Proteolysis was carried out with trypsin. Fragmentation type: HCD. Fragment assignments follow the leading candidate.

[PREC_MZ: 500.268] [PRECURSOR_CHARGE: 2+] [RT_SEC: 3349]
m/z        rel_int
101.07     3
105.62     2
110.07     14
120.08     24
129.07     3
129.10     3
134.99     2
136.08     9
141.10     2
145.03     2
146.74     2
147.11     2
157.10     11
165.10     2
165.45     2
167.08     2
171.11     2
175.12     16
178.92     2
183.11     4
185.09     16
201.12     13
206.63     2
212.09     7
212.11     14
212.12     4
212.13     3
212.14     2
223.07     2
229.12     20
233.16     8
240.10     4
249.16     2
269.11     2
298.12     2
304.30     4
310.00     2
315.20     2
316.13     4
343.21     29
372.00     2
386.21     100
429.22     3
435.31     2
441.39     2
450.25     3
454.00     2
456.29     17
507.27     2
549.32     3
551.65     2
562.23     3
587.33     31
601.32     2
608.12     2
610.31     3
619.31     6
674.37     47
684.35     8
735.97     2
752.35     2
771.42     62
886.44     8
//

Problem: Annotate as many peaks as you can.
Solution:
175.12,y1
343.21,y3
456.29,y4
587.33,y5
674.37,y6
771.42,y7
386.21,y7++
886.44,y8
229.12,b2
201.12,a2
157.10,int. PS-CO
167.08,int. PS-H2O
185.09,int. PS
298.12,int. PSM-H2O
316.13,int. PSM
429.22,int. PSML

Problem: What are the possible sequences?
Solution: IDPSMLPAR [firm]